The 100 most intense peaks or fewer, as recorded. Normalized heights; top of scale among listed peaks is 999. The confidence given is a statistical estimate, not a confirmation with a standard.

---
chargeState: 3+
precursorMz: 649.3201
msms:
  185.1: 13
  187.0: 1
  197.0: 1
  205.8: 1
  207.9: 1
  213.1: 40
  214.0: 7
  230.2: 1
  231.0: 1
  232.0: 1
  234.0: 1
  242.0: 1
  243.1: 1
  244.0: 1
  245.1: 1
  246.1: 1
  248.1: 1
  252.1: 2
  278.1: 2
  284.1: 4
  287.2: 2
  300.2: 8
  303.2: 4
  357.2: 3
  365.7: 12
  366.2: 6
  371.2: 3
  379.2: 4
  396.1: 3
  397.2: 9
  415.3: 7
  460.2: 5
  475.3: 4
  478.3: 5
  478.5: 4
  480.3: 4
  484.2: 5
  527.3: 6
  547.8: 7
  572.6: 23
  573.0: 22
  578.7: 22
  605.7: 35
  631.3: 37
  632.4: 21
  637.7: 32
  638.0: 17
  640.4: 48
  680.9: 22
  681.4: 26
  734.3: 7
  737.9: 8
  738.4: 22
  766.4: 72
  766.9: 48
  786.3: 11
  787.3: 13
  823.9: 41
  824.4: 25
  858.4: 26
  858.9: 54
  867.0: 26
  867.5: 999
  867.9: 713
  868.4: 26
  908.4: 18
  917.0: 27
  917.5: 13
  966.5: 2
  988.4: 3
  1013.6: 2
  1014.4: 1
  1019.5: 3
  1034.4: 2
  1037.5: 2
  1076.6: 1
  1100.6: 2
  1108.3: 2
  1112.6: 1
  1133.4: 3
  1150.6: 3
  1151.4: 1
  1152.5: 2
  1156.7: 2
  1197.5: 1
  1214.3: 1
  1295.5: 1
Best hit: IVSDGNGMNAWVAWRNR (highly likely, 90%)
Mods: none; Share of listed intensity explained: 49%; Bond coverage: 7 of 16; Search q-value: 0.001; Species: Gallus gallus; Neutral mass: 1944.938 Da; Order taken from the database: G7-A13, W14-R17
Annotated peaks:
y4+: 631.3
y11++: 680.9
y12++: 738.4
y13++: 766.4
y14++: 823.9
y15++: 867.5
y16++: 917.0
b2+: 213.1
y15-H2O++: 858.4
y4+ M+1: 632.4

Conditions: Sample from Acidithiobacillus caldus. Experimental condition: material: planktonic cells. Enzyme used for proteolysis: trypsin. The mass spectrometer was LTQ Orbitrap Elite. The fragment scans are low resolution (about ±0.5 m/z).